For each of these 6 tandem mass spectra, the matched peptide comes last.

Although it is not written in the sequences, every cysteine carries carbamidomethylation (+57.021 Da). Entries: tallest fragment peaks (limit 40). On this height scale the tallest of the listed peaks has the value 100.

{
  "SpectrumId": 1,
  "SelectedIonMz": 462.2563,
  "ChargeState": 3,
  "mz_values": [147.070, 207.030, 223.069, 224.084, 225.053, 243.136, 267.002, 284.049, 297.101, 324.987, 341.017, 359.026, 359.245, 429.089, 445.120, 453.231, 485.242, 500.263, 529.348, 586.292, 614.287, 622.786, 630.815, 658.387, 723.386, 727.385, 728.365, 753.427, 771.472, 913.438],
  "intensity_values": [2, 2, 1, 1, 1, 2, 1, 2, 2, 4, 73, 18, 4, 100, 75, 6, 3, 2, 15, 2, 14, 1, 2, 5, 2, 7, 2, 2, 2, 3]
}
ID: RQEAELEGLLAR - very likely, 90%
Calculated monoisotopic mass: 1383.7470 Da
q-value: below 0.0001
Species: Sus scrofa
Residues the ladder does not order: R1-A4, L10-R12
Peak labels:
mz,ion
359.245,y3
529.348,y5
658.387,y6
771.472,y7
485.242,b4
614.287,b5
727.385,b6
913.438,b8
586.292,a5

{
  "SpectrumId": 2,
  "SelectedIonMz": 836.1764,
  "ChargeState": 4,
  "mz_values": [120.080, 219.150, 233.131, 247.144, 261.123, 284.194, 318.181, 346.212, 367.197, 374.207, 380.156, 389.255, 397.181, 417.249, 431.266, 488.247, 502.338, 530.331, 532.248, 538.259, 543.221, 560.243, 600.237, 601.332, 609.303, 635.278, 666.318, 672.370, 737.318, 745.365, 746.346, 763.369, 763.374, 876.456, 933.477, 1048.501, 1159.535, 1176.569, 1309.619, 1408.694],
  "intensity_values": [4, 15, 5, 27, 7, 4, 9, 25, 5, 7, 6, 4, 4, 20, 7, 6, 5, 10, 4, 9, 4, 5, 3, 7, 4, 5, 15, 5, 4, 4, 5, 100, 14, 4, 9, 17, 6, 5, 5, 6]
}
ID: VFVAIPYLNLACGKEYVEVQDGLPGAGNYGK - very likely, 90%
Calculated monoisotopic mass: 3340.6802 Da
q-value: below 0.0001
Residues the ladder does not order: V1-F2, P6-V19, G27-N28, Y29-K31
Peak labels:
mz,ion
367.197,y3
538.259,y5
609.303,y6
666.318,y7
763.374,y8
876.456,y9
933.477,y10
1048.501,y11
1176.569,y12
247.144,b2
346.212,b3
417.249,b4
530.331,b5
261.123,y5-NH3²⁺
746.346,y8-NH3
1159.535,y12-NH3
219.150,a2
389.255,a4
502.338,a5
284.194,internal VAI
318.181,internal FVA
374.207,internal IPY
397.181,internal PGAGN
431.266,internal FVAI
488.247,internal PYLN
560.243,internal PGAGNY
601.332,internal PYLNL
672.370,internal PYLNLA
120.080,immonium F

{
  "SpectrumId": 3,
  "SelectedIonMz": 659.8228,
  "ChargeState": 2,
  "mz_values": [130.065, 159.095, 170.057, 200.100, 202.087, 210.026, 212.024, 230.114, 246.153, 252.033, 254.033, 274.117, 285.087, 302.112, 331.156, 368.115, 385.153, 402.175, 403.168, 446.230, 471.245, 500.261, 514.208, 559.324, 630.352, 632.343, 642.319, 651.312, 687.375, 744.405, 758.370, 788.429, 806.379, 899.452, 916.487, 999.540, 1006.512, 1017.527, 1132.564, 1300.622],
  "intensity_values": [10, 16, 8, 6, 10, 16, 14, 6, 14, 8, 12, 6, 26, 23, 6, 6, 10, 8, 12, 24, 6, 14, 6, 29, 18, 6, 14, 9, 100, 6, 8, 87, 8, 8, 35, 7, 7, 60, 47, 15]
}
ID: WDTQTGAIAEAR - near certain, 99%
Calculated monoisotopic mass: 1317.6313 Da
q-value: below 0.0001
Residues the ladder does not order: A9-E10, A11-R12
Peak labels:
mz,ion
246.153,y2
446.230,y4
559.324,y5
630.352,y6
687.375,y7
788.429,y8
916.487,y9
1017.527,y10
1132.564,y11
302.112,b2
403.168,b3
899.452,y9-NH3
999.540,y10-H2O
500.261,y10-H2O²⁺
385.153,b3-H2O
274.117,a2
651.312,parent-NH3²⁺
230.114,internal TQ
159.095,immonium W

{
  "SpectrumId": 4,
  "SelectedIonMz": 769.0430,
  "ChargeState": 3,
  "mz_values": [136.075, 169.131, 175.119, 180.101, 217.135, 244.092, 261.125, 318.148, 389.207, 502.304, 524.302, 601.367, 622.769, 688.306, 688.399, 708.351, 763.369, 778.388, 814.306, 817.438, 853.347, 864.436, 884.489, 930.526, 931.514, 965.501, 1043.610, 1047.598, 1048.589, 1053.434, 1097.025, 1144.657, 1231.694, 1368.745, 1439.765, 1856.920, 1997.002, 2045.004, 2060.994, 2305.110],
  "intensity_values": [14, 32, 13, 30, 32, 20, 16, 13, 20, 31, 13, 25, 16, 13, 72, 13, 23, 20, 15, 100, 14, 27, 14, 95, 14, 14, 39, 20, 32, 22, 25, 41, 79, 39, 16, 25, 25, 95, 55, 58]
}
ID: LM[+15.9949]GMENSSAHSTLIESVLVDR - near certain, 98%
Calculated monoisotopic mass: 2304.1090 Da
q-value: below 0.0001
Species: Sus scrofa
Residues the ladder does not order: L1-M2, N6-S8, V19-D20
Peak labels:
mz,ion
175.119,y1
389.207,y3
502.304,y4
601.367,y5
688.399,y6
817.438,y7
930.526,y8
1043.610,y9
1144.657,y10
1231.694,y11
1368.745,y12
1439.765,y13
864.436,y16²⁺
1856.920,y17
2045.004,y19
261.125,b2
318.148,b3
688.306,b13²⁺
763.369,parent-NH3³⁺
2305.110,parent
244.092,internal EN

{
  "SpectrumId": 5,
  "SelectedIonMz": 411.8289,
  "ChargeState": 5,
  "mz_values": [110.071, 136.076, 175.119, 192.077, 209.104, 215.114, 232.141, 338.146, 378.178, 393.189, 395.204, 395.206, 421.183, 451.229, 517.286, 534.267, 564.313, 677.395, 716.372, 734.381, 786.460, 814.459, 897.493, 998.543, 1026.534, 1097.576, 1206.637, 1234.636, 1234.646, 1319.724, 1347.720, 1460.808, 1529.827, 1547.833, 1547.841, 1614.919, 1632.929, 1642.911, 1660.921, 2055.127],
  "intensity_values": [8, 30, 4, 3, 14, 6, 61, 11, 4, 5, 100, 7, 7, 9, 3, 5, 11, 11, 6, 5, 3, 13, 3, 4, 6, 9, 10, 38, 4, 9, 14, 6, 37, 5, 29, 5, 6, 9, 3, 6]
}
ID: AHELILHPGEHIISIYGR - near certain, 99%
Calculated monoisotopic mass: 2054.1061 Da
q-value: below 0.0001
Residues the ladder does not order: A1-H2, P8-E10
Peak labels:
mz,ion
175.119,y1
232.141,y2
395.204,y3
209.104,b2
338.146,b3
451.229,b4
564.313,b5
677.395,b6
814.459,b7
1097.576,b10
1234.636,b11
1347.720,b12
1460.808,b13
1547.833,b14
1660.921,b15
215.114,y2-NH3
378.178,y3-NH3
1529.827,b14-H2O
1642.911,b15-H2O
786.460,a7
1206.637,a11
1319.724,a12
1632.929,a15
2055.127,parent
421.183,internal HPGE
534.267,internal PGEHI
110.071,immonium H
136.076,immonium Y

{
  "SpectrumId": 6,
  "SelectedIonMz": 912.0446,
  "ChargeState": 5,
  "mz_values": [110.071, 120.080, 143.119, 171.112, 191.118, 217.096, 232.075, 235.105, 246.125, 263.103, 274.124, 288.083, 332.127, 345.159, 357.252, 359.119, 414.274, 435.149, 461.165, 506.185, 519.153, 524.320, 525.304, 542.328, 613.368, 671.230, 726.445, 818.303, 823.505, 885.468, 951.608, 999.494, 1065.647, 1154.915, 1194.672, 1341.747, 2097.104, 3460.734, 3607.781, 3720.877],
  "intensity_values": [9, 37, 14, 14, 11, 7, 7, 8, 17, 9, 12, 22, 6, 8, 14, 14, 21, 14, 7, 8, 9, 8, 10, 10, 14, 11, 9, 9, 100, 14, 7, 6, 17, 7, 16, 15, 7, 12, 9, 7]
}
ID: VAFDGDACLFSDESDHVTKEHVFQHETLFENKPLAQGPLK - very likely, 90%
Calculated monoisotopic mass: 4555.1754 Da
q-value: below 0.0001
Residues the ladder does not order: V1-A2, F3-C8, S11-V22, F23-L28, P38-K40
Peak labels:
mz,ion
357.252,y3
414.274,y4
542.328,y5
613.368,y6
726.445,y7
823.505,y8
951.608,y9
1065.647,y10
1194.672,y11
1341.747,y12
2097.104,y18
3460.734,y30
3607.781,y31
3720.877,y32
171.112,b2
525.304,y5-NH3
818.303,b8-H2O
143.119,a2
232.075,internal AC
246.125,internal CL-CO
263.103,internal FD
274.124,internal CL
288.083,internal DGD
345.159,internal ACL
359.119,internal DGDA
435.149,internal FDGD
110.071,immonium H
120.080,immonium F

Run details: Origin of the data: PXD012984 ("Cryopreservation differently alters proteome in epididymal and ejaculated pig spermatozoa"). The origin of the sample is Sus scrofa domesticus. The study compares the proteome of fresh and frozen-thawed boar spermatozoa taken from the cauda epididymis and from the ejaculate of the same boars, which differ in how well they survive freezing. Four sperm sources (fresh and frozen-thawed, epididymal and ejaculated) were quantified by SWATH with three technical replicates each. Recorded for this sample: material: spermatozoa. The digestion used trypsin. Spectra were acquired on TripleTOF 5600.